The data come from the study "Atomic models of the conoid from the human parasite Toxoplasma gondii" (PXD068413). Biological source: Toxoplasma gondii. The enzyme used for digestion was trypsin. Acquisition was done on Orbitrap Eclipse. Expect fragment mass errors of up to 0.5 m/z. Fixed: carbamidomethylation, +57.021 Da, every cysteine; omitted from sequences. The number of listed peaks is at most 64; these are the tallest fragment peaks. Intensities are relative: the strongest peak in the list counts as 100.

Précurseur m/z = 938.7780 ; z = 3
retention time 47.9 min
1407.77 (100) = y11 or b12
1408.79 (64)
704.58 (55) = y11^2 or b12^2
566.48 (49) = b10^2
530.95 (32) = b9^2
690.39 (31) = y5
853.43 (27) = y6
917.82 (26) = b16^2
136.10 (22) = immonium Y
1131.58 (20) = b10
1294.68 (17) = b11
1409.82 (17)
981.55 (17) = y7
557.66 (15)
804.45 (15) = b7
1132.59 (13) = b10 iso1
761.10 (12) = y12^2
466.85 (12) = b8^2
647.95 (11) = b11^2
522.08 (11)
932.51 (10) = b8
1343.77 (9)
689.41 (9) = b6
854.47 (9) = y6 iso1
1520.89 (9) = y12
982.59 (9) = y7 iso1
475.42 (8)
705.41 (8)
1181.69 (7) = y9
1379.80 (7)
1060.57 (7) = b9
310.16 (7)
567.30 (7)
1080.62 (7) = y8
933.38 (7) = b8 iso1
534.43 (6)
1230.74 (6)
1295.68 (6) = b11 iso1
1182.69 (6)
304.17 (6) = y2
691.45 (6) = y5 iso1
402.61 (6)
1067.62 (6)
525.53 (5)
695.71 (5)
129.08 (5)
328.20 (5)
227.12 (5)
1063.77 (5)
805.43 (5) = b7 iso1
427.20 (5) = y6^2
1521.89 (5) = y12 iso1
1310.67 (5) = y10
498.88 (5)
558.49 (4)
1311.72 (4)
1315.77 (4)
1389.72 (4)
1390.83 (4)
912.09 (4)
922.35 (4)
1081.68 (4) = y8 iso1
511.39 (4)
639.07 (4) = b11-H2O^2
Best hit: RLM(+15.99)NSADQQAYLPETVKYPCEER
Confidence: 0.99
PTMs: oxidation on M3 | Precursor error: +0.3 ppm | Matched intensity: 69% | Cleavages seen: 13 of 22 | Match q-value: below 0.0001 | Organism: Toxoplasma gondii